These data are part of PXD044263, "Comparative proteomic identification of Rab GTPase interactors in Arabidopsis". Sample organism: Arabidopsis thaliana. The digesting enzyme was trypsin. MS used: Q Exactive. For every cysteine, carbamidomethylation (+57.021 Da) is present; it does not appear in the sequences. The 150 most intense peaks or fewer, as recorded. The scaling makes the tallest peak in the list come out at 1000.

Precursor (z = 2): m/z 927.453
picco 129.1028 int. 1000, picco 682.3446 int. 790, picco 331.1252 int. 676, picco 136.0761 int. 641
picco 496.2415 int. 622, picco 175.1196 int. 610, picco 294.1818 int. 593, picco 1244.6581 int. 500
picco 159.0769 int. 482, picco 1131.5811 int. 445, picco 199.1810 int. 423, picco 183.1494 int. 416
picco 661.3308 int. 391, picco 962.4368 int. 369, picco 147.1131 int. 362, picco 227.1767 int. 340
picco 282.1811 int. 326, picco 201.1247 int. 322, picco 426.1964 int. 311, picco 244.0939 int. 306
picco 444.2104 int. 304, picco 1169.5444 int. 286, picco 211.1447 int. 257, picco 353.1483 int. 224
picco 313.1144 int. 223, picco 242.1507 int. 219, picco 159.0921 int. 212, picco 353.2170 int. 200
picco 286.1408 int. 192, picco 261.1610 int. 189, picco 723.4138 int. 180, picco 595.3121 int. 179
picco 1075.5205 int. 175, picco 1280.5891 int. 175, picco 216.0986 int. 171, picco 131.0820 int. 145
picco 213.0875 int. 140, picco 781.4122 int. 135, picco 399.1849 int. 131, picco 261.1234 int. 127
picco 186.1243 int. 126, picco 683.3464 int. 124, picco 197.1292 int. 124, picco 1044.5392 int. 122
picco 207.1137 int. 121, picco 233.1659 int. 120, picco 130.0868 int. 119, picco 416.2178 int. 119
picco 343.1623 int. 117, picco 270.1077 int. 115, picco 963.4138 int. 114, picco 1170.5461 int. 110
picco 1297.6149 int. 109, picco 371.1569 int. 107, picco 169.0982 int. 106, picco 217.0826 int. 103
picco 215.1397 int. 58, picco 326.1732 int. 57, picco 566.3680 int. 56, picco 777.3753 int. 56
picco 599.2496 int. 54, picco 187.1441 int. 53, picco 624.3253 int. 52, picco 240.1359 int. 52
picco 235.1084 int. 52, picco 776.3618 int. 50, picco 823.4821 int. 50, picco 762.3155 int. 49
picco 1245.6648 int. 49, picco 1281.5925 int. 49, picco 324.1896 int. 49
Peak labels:
- 129.10: y1-H2O
- 130.09: y1-NH3
- 131.08: a2
- 147.11: y1
- 159.08: b2
- 216.10: b3
- 244.09: internal AGD
- 286.14: internal GDL
- 294.18: y2
- 313.11: b4-H2O
- 331.13: b4
- 416.22: a5
- 426.20: b5-H2O
- 444.21: b5
- 496.24: y4
- 595.31: y5
- 682.34: y6
- 683.35: y6 13C
- 781.41: y7
- 1169.54: y10
- 1170.55: y10 13C
- 1280.59: y11-NH3
- 1281.59: y11-NH3 13C
- 1297.61: y11
First choice: SAGDLLQDCLVSVSDFK
Match probability: 99%
Could also be: none
Mods: only the fixed ones
Elemental formula: C79H128N20O29S
Matched intensity: 46%
Cleavages seen: 12 of 16
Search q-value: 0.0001
Protein's organism: Arabidopsis thaliana
Order taken from the database: S1-A2, D8-L10, S14-D15